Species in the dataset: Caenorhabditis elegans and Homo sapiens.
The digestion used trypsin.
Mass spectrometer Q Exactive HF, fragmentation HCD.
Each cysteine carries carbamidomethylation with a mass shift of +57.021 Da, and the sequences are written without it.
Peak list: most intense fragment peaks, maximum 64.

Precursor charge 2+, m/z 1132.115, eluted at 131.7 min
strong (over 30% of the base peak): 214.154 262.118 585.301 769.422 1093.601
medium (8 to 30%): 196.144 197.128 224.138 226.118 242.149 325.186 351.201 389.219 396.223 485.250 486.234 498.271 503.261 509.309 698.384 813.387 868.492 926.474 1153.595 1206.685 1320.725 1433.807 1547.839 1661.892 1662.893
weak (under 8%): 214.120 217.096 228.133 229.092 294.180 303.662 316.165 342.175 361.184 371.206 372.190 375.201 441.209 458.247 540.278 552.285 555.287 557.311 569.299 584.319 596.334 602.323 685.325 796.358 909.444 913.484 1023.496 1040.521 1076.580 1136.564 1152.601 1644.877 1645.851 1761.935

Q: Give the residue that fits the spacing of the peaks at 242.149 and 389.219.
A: The separation is 147.070, consistent with phenylalanine (F) at residue mass 147.068.

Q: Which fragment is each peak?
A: 214.120 = internal NV | 214.154 = a2 | 224.138 = b2-H2O | 226.118 = internal PQ | 228.133 = internal NL | 229.092 = internal NN | 242.149 = b2 | 262.118 = internal FN | 294.180 = y2 | 325.186 = internal NLP | 342.175 = internal NNL | 351.201 = y3 | 361.184 = internal FNV | 371.206 = b3-H2O | 372.190 = b3-NH3 | 375.201 = internal IFN | 389.219 = b3 | 396.223 = internal PQVA | 485.250 = b4-H2O | 486.234 = b4-NH3 | 498.271 = y4 | 503.261 = b4 | 509.309 = internal PQVAL | 584.319 = b5-H2O | 585.301 = y5 | 596.334 = internal PQVALS | 602.323 = b5 | 698.384 = y6 | 769.422 = y7 | 813.387 = b7-NH3 | 868.492 = y8 | 926.474 = b8-NH3 | 1040.521 = b9-NH3 | 1076.580 = y10-NH3 | 1093.601 = y10 | 1152.601 = b10-H2O | 1153.595 = b10-NH3 | 1206.685 = y11 | 1320.725 = y12 | 1433.807 = y13 | 1547.839 = y14 | 1644.877 = y15-NH3 | 1661.892 = y15 | 1662.893 = y15 isotope

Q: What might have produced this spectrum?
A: QIFNVNNLNLPQVALSFGFK
Confidence: confident, 99%
Other contenders: none

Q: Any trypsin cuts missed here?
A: It has none.